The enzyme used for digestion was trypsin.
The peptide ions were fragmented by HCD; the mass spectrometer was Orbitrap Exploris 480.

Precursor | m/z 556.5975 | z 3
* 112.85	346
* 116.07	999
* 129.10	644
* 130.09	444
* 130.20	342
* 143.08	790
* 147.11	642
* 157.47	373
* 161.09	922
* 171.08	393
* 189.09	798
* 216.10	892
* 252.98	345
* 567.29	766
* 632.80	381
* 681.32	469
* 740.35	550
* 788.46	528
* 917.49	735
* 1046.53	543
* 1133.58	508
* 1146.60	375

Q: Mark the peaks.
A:
y(1)+: 147.11
y(7)+: 788.46
y(8)+: 917.49
y(9)+: 1046.53
y(10)+: 1133.58
y(10)++: 567.29
y(11)++: 632.80
y(13)++: 740.35
b(2)+: 189.09
y(1)-H2O+: 129.10
y(1)-NH3+: 130.09
y(12)-NH3++: 681.32
b(2)-H2O+: 171.08
a(2)+: 161.09
internal-TN: 216.10

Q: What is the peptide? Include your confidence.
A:
1. STTNMSEEDIDKAVK, 0.99

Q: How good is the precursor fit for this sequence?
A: theoretical_mz=556.5979; error=-0.8 ppm.

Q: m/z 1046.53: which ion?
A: The peak at m/z 1046.53 is y(9)+: the last 9 residues (EEDIDKAVK), charge 1+.

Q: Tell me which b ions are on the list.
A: b2.

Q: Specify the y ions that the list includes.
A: y1, y7, y8, y9, y10, y11 and y13.